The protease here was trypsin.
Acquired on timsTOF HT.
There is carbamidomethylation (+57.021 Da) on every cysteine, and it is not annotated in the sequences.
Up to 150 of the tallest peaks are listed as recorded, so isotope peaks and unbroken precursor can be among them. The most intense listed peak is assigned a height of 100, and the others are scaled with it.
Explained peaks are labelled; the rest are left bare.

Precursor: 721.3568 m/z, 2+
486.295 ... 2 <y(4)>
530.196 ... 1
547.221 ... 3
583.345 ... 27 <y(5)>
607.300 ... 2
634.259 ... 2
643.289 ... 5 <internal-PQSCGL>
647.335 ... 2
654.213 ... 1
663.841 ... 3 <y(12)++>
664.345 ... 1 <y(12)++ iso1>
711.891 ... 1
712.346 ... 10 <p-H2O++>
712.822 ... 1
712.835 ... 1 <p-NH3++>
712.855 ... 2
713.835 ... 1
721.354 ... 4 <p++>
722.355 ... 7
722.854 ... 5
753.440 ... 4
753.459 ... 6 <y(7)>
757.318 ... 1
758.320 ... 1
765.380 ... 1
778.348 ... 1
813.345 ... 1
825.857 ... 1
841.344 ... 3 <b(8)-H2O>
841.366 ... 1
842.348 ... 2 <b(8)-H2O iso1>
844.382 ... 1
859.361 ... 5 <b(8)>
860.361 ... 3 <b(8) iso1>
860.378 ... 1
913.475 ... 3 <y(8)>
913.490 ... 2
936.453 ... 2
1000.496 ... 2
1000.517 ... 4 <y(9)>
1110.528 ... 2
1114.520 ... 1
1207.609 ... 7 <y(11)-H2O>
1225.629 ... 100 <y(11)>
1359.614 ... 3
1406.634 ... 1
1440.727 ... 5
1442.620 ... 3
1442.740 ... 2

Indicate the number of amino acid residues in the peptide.
13 residues long.

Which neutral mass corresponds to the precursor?
It comes to 1440.699 Da, via (m/z − 1.00728) × 2.

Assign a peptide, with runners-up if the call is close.
1. DTPQSCGLPPIEK - 0.99

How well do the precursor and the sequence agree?
The theoretical m/z is 721.3532, which gives an error of +5.0 ppm.

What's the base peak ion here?
Assignment for m/z 1225.629: y(11), i.e. the last 11 residues (PQSCGLPPIEK), charge 1+.

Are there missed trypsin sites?
No missed sites.